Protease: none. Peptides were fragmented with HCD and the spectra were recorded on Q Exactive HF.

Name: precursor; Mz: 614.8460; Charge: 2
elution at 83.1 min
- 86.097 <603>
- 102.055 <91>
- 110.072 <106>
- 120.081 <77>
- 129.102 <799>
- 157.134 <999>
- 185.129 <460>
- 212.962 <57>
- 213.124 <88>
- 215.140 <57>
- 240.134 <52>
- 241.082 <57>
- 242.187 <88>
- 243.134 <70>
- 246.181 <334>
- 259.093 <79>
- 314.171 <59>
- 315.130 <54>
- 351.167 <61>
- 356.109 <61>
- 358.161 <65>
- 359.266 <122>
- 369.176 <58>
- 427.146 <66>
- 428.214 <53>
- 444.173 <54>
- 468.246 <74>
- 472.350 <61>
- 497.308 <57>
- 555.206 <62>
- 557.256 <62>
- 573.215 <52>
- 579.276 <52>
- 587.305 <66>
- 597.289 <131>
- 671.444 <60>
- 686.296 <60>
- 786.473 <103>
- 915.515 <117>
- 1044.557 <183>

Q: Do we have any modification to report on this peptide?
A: No, none to report.

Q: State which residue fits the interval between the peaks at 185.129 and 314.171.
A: Peak-to-peak difference 129.042; matches glutamate (E), residue mass 129.043.

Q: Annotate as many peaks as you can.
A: 246.181 [y2 +KV], 359.266 [y3 +L], 472.350 [y4 +I], 671.444 [y6 +AQ], 786.473 [y7 +D], 915.515 [y8 +E], 1044.557 [y9 +E], 185.129 [b2 +AL], 314.171 [b3 +E], 157.134 [a2], 215.140 [internal LE-CO], 241.082 [internal EE-H2O], 242.187 [internal LK], 243.134 [internal LE], 259.093 [internal EE], 315.130 [internal DAQ], 428.214 [internal DAQI], 444.173 [internal EDAQ], 86.097 [L/I immonium], 102.055 [E immonium]

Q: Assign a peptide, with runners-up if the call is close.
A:
1. ALEEDAQILKV - 99%

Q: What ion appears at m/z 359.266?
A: Identity of m/z 359.266: y3 - the last 3 residues (LKV), charge 1+.

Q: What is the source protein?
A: Rho guanine nucleotide exchange factor 7 (ARHGEF7, Q14155), residues 706 to 716; the same sequence is also encoded elsewhere (other genes: 1).

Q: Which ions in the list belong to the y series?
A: y2, y3, y4, y6, y7, y8 and y9.